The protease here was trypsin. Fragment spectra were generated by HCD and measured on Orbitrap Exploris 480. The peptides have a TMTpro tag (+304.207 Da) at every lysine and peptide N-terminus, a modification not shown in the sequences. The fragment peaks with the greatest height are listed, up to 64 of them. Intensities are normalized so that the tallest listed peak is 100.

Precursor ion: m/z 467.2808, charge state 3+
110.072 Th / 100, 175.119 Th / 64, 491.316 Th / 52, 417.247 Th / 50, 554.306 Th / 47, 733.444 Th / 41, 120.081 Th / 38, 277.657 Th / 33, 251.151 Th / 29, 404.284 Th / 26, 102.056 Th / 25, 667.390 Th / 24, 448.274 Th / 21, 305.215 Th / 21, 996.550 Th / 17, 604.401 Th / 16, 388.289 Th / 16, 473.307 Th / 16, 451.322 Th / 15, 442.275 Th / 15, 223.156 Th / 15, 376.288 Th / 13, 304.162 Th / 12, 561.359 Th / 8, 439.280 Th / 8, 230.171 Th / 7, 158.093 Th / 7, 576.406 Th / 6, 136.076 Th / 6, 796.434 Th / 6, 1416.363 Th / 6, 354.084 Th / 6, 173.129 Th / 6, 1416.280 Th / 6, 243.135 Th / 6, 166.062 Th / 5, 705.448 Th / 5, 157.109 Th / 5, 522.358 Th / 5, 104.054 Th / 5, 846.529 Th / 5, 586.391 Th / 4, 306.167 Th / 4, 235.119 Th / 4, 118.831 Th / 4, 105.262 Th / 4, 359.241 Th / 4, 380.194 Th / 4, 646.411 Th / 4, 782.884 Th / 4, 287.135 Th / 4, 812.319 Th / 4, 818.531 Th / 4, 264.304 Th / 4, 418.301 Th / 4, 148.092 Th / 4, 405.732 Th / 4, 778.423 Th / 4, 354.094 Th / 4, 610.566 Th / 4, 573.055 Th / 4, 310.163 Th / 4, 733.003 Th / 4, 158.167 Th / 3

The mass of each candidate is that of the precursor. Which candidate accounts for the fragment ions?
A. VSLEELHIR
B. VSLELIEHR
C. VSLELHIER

C

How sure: confident, 99%
Labelled peaks: immonium E (102.056), immonium H (110.072), y1-H2O (157.109), y1-NH3 (158.093), y1 (175.119), internal-LH-CO (223.156), internal-LE (243.135), internal-LH (251.151), y4(2+) (277.657), y2-NH3 (287.135), y2 (304.162), tag ion (305.215), a1 (376.288), internal-ELH (380.194), b1 (404.284), y3 (417.247), b2-H2O (473.307), b2 (491.316), y4 (554.306), a3 (576.406), b3-H2O (586.391), b3 (604.401), y5 (667.390), a4 (705.448), b4 (733.444), y6-H2O (778.423), y6 (796.434), a5 (818.531), b5 (846.529), y8 (996.550)